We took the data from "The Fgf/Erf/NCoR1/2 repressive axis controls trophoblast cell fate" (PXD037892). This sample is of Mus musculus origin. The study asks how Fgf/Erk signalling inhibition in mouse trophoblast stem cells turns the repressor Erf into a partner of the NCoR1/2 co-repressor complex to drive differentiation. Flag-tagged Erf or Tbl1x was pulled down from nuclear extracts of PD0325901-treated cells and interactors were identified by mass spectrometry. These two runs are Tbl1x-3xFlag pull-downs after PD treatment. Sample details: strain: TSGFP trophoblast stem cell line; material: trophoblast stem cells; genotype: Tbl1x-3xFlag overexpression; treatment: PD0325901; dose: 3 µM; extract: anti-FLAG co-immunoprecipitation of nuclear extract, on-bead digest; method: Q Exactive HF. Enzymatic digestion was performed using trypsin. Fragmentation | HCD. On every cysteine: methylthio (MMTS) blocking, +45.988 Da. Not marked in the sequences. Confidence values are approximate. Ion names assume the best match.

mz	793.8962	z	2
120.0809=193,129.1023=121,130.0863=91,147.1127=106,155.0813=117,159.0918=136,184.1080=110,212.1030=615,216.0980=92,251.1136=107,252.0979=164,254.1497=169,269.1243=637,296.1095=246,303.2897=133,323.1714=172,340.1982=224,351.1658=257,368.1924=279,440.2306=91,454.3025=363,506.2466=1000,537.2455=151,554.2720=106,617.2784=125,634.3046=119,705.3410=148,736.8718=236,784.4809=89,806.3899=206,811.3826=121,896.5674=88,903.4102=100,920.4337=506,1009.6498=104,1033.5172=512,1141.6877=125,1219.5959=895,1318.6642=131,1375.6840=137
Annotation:
147.1127 y_1 +K
296.1095 y_2 +C
506.2466 y_4 +PL
634.3046 y_5 +Q
705.3410 y_6 +A
806.3899 y_7 +T
920.4337 y_8 +N
1033.5172 y_9 +L
1219.5959 y_10 +W
1318.6642 y_11 +V
1375.6840 y_12 +G
736.8718 y_13++ +P
212.1030 b_2 +NP
269.1243 b_3 +G
368.1924 b_4 +V
554.2720 b_5 +W
129.1023 y_1-H2O
130.0863 y_1-NH3
617.2784 y_5-NH3
903.4102 y_8-NH3
251.1136 b_3-H2O
252.0979 b_3-NH3
351.1658 b_4-NH3
537.2455 b_5-NH3
184.1080 a_2
340.1982 a_4
155.0813 int PG
216.0980 int NT
254.1497 int PGV
440.2306 int PGVW
159.0918 Imm-W
Candidate sequences: {"NPGVWLNTAQPLCK": 0.99}
Modified residues: only the fixed ones
Explained intensity: 85%
Bonds covered: 12 of 13
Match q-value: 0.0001
Measured neutral mass: 1585.778 Da
Stretches of unproven order: P11-L12